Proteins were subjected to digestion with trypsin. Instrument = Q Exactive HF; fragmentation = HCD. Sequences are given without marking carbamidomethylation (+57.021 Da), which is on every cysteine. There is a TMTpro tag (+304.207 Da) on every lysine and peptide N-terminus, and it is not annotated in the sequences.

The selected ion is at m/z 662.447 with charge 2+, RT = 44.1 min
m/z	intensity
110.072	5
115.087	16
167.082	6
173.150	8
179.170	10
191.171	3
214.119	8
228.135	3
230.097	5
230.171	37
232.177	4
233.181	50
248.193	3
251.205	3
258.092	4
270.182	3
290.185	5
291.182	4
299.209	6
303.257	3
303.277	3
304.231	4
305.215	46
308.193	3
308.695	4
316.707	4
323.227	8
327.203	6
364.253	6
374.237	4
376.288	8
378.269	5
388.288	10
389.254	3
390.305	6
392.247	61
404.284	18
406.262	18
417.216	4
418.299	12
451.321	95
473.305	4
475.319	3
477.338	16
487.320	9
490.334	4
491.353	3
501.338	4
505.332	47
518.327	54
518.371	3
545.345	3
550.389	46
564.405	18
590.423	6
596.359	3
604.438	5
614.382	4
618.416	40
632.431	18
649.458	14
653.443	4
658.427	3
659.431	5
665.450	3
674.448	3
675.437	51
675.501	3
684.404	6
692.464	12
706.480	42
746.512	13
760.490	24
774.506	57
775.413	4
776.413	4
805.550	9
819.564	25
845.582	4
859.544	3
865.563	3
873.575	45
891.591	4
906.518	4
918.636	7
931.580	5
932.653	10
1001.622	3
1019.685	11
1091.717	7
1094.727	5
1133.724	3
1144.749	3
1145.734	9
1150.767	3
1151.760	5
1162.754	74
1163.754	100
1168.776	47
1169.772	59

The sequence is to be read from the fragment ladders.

Taking the precursor at m/z 662.447 with its charge of 2+, we get a neutral mass of 1322.879 Da.

y series, C-terminal residue first, counted from water plus a proton (19.018):
y1 451.321: +432.303 = K(+304.21)
y2 550.389: +99.068 = V
y3 649.458: +99.069 = V
y4 706.480: +57.022 = G
y5 819.564: +113.084 = L/I
y6 932.653: +113.089 = L/I
The gap from the last y ion to the whole peptide (MH+) is 391.23, which corresponds to S with the terminal +304.21

The b ions, taken from the N-terminus, build up from a proton (1.007):
b1 392.247: +391.240 = S with the terminal +304.21
b2 505.332: +113.085 = L/I
b3 618.416: +113.084 = L/I
b4 675.437: +57.021 = G
b5 774.506: +99.069 = V
b6 873.575: +99.069 = V
Final b -> MH+ less water: 432.30 = K(+304.21)

The peptide in the match is SILGVVK, at 1322.878 Da by calculation. The steps do not tell L from I, so the letters chosen there are not shown by the ladders.

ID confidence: 0.99
Identified fragments: int(LGV) = 270.182 | tag ion = 305.215 | a1 = 364.253 | b1 = 392.247 | y1 = 451.321 | a2 = 477.338 | b2-H2O = 487.320 | b2 = 505.332 | y2 = 550.389 | a3 = 590.423 | b3 = 618.416 | y3-NH3 = 632.431 | y3 = 649.458 | prec-H2O 2+ = 653.443 | b4 = 675.437 | y4 = 706.480 | a5 = 746.512 | b5 = 774.506 | y5 = 819.564 | a6 = 845.582 | b6 = 873.575 | y6 = 932.653